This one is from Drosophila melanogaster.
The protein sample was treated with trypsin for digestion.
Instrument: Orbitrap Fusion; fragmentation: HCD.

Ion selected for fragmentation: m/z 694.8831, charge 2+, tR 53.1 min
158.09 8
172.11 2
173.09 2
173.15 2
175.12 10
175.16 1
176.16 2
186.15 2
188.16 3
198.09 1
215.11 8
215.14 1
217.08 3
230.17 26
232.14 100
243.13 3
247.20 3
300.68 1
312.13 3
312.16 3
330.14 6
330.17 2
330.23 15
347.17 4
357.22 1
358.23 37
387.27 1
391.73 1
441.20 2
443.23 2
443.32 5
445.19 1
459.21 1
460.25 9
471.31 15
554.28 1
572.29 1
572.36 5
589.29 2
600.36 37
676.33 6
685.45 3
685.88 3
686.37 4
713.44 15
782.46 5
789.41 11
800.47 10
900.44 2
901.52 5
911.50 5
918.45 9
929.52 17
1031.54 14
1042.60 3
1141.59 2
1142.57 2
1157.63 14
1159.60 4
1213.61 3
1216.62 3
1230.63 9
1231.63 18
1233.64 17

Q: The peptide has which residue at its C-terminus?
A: Arginine, R.

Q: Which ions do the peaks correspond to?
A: y1 +R at 175.12, y2 +G at 232.14, y3 +D at 347.17, y4 +I at 460.25, y5 +E at 589.29, y6 +S at 676.33, y7 +I at 789.41, y8 +E at 918.45, y9 +I at 1031.54, b1 +(tmt)-Q at 358.23, b2 +I at 471.31, b3 +E at 600.36, b4 +I at 713.44, b5 +S at 800.47, b6 +E at 929.52, b7 +I at 1042.60, b8 +D at 1157.63, y1-NH3 at 158.09, y2-NH3 at 215.11, y3-NH3 at 330.14, y4-NH3 at 443.23, y8-H2O at 900.44, b5-H2O at 782.46, b6-H2O at 911.50, a1 at 330.23, a2 at 443.32, a3 at 572.36, a4 at 685.45, a6 at 901.52, precursor-H2O++ at 685.88, precursor-NH3++ at 686.37, IE-CO internal at 215.14, SE internal at 217.08, IE internal at 243.13, EIS-H2O internal at 312.16, EIS internal at 330.17, SEID internal at 445.19, EISE internal at 459.21, cleaved tag at 230.17

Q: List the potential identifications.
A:
* (tmt)-QIEISEIDGR (99%)

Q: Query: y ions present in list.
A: y1, y2, y3, y4, y5, y6, y7, y8 and y9.